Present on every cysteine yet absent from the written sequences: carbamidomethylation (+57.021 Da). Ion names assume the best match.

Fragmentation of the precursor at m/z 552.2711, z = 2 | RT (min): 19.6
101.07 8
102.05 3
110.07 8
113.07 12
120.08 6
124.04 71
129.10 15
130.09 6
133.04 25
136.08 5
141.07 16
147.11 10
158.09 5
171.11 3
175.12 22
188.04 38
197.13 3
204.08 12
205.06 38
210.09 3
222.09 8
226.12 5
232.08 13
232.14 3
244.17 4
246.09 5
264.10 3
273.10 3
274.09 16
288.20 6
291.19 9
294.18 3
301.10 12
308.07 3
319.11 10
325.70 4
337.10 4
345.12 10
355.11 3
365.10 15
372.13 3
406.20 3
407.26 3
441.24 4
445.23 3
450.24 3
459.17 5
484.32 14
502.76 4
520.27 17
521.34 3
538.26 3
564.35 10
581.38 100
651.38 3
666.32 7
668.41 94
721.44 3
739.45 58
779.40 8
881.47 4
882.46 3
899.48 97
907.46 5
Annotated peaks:
581.38: y5
899.48: y8
668.41: y6
739.45: y7
205.06: b2
133.04: immonium C(cam)
175.12: y1
520.27: prec-CH4SO^2
141.07: b2-CH4SO
365.10: b3
484.32: y4
232.08: int(CA)
204.08: int(CA-CO)
301.10: b3-CH4SO
319.11: int(CAS)
564.35: y5-NH3
291.19: y5^2
288.20: y2
158.09: y1-NH3
459.17: b5-CH4SO
881.47: y8-H2O
441.24: y8-H2O^2
325.70: y6-H2O^2
337.10: a3
407.26: int(PPVI)
882.46: y8-NH3
294.18: int(PPV)
308.07: int(M[+15.9949]C)
721.44: y7-H2O
651.38: y6-NH3
450.24: y8^2
197.13: int(PV)
372.13: b4-CH4SO
Leading candidate: GM[+15.9949]CASPPVIR
Certainty: confident, 99%
Modified residues: oxidation on M2; Explained intensity: 69%; Bonds covered: 7 of 9; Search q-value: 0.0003; Organism: Mus musculus; Measured neutral mass: 1102.528 Da; Order taken from the database: G1-M2, P7-V8

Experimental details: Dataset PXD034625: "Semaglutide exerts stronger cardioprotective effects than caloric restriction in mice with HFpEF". Organism: Mus musculus. Aged female mice were fed a high-fat diet with angiotensin II infusion to model HFpEF, then treated with semaglutide, vehicle or pair feeding, and compared with chow controls. Left ventricle and plasma proteomes were measured. Experimental condition: material: blood plasma. Enzyme used for proteolysis: trypsin. MS/MS fragmentation: HCD.